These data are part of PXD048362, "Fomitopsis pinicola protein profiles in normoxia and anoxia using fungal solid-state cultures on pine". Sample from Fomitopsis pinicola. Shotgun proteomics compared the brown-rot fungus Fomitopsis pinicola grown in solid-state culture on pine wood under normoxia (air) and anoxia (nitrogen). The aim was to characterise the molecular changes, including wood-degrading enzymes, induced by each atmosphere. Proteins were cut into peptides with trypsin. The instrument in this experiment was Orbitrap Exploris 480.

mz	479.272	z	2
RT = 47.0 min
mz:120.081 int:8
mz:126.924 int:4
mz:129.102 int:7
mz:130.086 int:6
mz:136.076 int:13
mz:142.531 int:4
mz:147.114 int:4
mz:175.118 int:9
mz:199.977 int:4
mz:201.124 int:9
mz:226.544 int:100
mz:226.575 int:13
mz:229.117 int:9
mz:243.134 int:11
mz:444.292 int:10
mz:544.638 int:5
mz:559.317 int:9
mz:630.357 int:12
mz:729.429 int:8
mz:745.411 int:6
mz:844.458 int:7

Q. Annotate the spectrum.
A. y1 +R (175.12), y4 +AVV (444.29), y5 +D (559.32), y6 +A (630.36), y7 +V (729.43), y8 +D (844.46), b2 +LD (229.12), a2 (201.12)

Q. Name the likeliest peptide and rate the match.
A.
- LDVADAVVR [high, 99%]

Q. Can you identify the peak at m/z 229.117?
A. m/z 229.117 is labelled b2, which refers to the first 2 residues (LD), charge 1+.

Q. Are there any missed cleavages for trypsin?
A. Missed cleavages: none.

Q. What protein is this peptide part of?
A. Aminotransferase class V domain-containing protein (FOMPIDRAFT_1053861, S8FB42, Fomitopsis schrenkii), residues 392 to 400.

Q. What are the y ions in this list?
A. y1, y4, y5, y6, y7 and y8.